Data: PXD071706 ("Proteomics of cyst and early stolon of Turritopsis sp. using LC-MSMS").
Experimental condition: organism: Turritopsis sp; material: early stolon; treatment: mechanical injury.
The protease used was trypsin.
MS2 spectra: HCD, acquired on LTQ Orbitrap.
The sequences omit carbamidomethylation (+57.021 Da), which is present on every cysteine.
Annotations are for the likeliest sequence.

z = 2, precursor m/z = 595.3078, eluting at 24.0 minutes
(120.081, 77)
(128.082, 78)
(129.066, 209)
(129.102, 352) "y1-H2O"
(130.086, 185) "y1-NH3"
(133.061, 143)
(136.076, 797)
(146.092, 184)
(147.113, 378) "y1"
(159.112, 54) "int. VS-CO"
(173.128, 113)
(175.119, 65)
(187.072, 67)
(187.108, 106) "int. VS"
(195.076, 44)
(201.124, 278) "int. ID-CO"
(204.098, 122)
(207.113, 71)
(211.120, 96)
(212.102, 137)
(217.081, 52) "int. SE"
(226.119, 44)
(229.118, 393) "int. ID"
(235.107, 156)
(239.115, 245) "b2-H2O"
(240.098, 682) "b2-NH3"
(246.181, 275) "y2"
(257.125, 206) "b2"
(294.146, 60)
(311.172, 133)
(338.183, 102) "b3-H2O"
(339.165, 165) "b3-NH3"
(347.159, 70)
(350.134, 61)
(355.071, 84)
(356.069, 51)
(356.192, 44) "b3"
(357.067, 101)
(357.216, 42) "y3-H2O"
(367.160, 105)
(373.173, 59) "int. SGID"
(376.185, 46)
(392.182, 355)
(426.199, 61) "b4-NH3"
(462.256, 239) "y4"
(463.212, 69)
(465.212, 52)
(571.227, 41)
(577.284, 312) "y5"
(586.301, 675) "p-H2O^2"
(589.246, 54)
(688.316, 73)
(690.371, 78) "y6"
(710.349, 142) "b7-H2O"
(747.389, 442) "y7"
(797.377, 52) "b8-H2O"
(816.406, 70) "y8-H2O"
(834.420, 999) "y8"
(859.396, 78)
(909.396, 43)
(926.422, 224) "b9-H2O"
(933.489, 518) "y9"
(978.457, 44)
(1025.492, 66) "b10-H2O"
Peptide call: QQVSGIDSEVK
Est. probability: 99%
Precursor error: +2.0 ppm
Explained intensity: 66%
Cleavages seen: 8 of 10
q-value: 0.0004
Order not shown by the fragments: S8-E9